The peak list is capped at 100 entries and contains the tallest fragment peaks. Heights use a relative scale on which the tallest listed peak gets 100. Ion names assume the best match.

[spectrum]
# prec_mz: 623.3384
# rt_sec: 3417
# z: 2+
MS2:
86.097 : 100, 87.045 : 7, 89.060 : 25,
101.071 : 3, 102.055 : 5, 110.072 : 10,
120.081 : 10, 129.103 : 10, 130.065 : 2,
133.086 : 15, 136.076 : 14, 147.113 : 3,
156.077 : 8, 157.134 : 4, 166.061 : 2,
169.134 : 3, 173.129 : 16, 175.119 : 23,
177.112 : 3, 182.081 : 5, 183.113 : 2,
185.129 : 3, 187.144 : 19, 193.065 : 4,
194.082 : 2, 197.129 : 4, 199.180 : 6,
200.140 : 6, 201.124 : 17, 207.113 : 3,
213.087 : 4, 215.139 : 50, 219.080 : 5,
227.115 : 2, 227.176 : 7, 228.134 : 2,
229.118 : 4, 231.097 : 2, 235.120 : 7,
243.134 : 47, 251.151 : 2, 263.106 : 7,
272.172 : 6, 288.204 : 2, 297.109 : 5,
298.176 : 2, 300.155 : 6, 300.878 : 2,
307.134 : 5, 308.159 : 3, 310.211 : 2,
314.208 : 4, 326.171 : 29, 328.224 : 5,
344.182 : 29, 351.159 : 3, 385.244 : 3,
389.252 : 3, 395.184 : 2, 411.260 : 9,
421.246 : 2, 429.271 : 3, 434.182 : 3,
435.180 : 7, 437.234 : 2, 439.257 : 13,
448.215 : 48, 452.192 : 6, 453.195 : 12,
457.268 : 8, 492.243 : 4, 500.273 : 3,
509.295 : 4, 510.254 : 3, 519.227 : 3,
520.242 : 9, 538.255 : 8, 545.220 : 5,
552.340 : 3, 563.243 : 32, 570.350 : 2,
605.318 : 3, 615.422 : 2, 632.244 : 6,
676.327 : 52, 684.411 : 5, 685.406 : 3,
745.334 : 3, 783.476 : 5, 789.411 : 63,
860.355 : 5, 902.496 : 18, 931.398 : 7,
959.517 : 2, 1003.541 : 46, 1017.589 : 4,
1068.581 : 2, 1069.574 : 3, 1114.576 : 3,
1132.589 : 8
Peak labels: y_1 175.119, y_4 448.215, y_5 563.243, y_6 676.327, y_7 789.411, y_8 902.496, y_9 1003.541, y_10 1132.589, b_2 243.134, b_3 344.182, b_4 457.268, b_5 570.350, y_10-H2O 1114.576, b_3-H2O 326.171, b_4-H2O 439.257, b_5-H2O 552.340, a_2 215.139, a_4 429.271, IL-CO internal 199.180, LN[+0.9840]-CO internal 201.124, ET-H2O internal 213.087, IL internal 227.176, LN[+0.9840] internal 229.118, ET internal 231.097, TIL-H2O internal 310.211, TIL internal 328.224, L/I immonium 86.097, E immonium 102.055
Matches: {"IETILLN[+0.9840]GTDR": 0.99}
Molecular formula: C53H92N14O20
Mass error: +0.8 ppm
Intensity explained: 62%
Backbone bonds with an ion: 8 of 10
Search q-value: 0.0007
Neutral mass: 1244.662 Da
Order not shown by the fragments: G8-D10

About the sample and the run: The specimen is from Cricetulus griseus. Cell surface glycans oxidised with periodate, labelled with biocytin hydrazide; lysis, trypsin digestion, streptavidin capture of glycopeptides, PNGaseF release; nano-LC-ESI-MS/MS on Q Exactive HF-X. Conditions of this sample: strain: CHO cells; material: cells; extract: cell surface capture N-glycopeptides (biotin hydrazide, streptavidin, PNGaseF release). The proteins underwent trypsin digestion. Instrument used: Q Exactive HF-X.